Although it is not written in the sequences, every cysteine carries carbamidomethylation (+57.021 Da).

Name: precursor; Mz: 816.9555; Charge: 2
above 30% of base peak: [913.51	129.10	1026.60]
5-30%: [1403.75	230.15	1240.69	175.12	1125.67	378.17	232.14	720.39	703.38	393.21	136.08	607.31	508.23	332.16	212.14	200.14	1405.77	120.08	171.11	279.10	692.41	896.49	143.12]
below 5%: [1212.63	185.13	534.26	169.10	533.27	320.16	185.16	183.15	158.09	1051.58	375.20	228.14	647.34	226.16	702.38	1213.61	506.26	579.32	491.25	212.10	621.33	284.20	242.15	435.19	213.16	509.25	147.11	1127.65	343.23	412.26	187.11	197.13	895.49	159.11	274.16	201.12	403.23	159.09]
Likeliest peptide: TKYDVLPIGITAEGR
Reliability: 99%
Other contenders: none
Formula: C73H121N19O23 | Theoretical neutral mass: 1631.8883 Da | Bond coverage: 9 of 14 | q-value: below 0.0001
Peaks accounted for: immonium Y (136.08), internal IG-CO (143.12), y1-NH3 (158.09), internal IG (171.11), y1 (175.12), internal VL-CO (185.16), b2-H2O (212.14), internal VL (213.16), b2 (230.15), y2 (232.14), internal YD (279.10), internal IGI (284.20), b3-H2O (375.20), internal YDV (378.17), b3 (393.21), internal YDVL (491.25), internal KYDV (506.26), b4 (508.23), y5 (533.27), a5 (579.32), b5 (607.31), y13++ (702.38), y7 (703.38), b6 (720.39), y9-NH3 (896.49), y9 (913.51), y10 (1026.60), y11 (1125.67), y12 (1240.69), y13 (1403.75)

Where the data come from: Sample: Streptomyces peucetius subsp. caesius. The sample was digested using trypsin. Instrument: Q Exactive HF; fragmentation: HCD.